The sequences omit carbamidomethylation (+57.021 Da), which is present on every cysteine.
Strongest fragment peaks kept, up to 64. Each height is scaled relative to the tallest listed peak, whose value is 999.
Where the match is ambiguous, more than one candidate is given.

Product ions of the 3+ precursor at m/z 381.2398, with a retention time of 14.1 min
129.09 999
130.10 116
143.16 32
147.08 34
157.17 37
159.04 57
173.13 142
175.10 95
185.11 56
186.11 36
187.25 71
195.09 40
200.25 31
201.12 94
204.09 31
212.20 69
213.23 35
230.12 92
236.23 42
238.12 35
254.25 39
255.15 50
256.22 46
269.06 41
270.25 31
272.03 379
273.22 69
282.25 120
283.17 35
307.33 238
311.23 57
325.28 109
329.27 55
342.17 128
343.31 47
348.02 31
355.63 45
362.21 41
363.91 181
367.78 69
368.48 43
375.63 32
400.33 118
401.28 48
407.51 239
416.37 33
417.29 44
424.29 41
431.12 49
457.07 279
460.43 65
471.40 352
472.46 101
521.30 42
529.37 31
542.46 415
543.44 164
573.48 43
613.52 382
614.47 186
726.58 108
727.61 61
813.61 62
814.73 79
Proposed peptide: TKVSLAAAKPR
Chance of being right: 99%
Mods: none
Formula: C50H92N16O14
Mass error: -0.3 ppm
From protein: Nucleoside diphosphate kinase regulator (rnk, A0AAX3WB71)
Location: 2-12
Taxon: Methylorubrum extorquens
Measured neutral mass: 1140.698 Da
Ions assigned:
mz,ion
175.10,y1
212.20,b2-H2O
230.12,b2
254.25,y2-H2O
307.33,y6^2
329.27,b3
363.91,y7^2
400.33,y3
407.51,y8^2
416.37,b4
457.07,y9^2
471.40,y4
472.46,y4 M+1
529.37,b5
542.46,y5
543.44,y5 M+1
613.52,y6
614.47,y6 M+1
726.58,y7
727.61,y7 M+1
813.61,y8

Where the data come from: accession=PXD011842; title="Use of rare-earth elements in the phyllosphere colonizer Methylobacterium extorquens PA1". Source species: Methylorubrum extorquens PA1. Proteolysis: trypsin. Fragmentation was carried out by HCD, with Orbitrap Fusion as the instrument. Fragment m/z values are accurate only to about 0.5.